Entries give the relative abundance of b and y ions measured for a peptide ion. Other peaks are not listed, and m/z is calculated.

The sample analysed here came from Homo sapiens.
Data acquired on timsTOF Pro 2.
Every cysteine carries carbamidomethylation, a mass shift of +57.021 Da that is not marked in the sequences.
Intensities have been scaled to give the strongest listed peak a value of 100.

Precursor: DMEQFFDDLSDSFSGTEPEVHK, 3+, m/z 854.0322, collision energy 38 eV
247.0747 100 b_2
284.1717 40 y_2
376.1173 45 b_3
383.2401 48 y_3
448.7273 44 y_8++
504.1759 50 b_4
512.2827 42 y_4
565.7775 47 y_10++
609.2935 56 y_11++
609.3355 49 y_5
651.2443 20 b_5
666.8069 64 y_12++
710.3230 63 y_13++
738.3781 29 y_6
798.3127 46 b_6
839.4258 8 y_7
881.8920 49 y_16++
896.4472 61 y_8
913.3397 30 b_7
955.4261 51 y_17++
983.4792 41 y_9
1028.3666 17 b_8
1028.9603 57 y_18++
1092.9896 23 y_19++
1130.5476 48 y_10
1141.4507 42 b_9
1157.5110 34 y_20++
1217.5797 14 y_11
1419.6387 27 y_13
1430.5416 40 b_12

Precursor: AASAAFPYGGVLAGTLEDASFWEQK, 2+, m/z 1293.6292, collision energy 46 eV
404.2140 61 y_3
519.2562 59 b_6
590.2933 40 y_4
616.3090 16 b_7
779.3723 100 b_8
992.4836 40 b_11
1105.5676 32 b_12
1139.5004 16 y_9
1481.6907 38 y_13

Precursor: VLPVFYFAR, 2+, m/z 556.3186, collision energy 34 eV
393.2245 87 y_3
556.2878 50 y_4
556.3494 57 b_5
703.3562 55 y_5
802.4246 22 y_6
899.4774 100 y_7

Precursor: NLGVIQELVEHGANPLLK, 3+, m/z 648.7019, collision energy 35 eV
228.1343 21 b_2
260.1969 32 y_2
285.1557 61 b_3
384.2242 36 b_4
425.2507 18 y_8++
470.3337 66 y_4
489.7720 89 y_9++
655.4138 43 y_6
660.3695 55 y_12++
712.4352 67 y_7
724.3988 79 y_13++
780.9409 100 y_14++
849.4941 67 y_8
858.9858 25 y_16++
978.5367 37 y_9
1077.6051 81 y_10
1190.6892 36 y_11
1319.7318 8 y_12
1571.8176 23 b_15

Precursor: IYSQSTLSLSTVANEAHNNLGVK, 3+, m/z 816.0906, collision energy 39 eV
277.1547 80 b_2
303.2027 74 y_3
364.1867 53 b_3
416.2867 82 y_4
492.2453 60 b_4
633.3335 48 y_12++
644.3726 79 y_6
683.8573 89 y_13++
727.3734 63 y_14++
781.4315 37 y_7
783.9153 84 y_15++
793.4091 41 b_7
827.4314 51 y_16++
852.4686 50 y_8
883.9734 45 y_17++
978.0132 100 y_19++
981.5112 49 y_9
1042.0426 55 y_20++
1085.5586 56 y_21++
1095.5542 19 y_10
1150.5795 29 b_22++
1166.5913 18 y_11
1167.0902 61 y_22++
1366.7074 33 y_13
1453.7394 22 y_14

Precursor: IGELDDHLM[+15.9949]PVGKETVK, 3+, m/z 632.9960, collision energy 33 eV
429.2582 82 y_8++
520.7395 88 b_9++
569.2659 100 b_10++
627.8474 74 y_11++
760.4564 52 y_7
780.3522 54 b_7
857.5091 86 y_8
892.4484 33 y_16++

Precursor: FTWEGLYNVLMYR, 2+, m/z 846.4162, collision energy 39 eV
469.2228 44 y_3
564.2453 63 b_4
582.3068 100 y_4
621.2667 40 b_5
734.3508 47 b_6
795.4182 60 y_6
897.4141 16 b_7
958.4815 24 y_7
1011.4570 47 b_8
1071.5656 45 y_8
1128.5870 23 y_9
1257.6296 19 y_10

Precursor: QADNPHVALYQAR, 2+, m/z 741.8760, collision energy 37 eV
374.2146 62 y_3
429.1729 100 b_4
650.3621 16 y_5
663.2845 41 b_6
721.3992 58 y_6
820.4676 76 y_7
833.3900 52 b_8
957.5265 22 y_8
1054.5792 59 y_9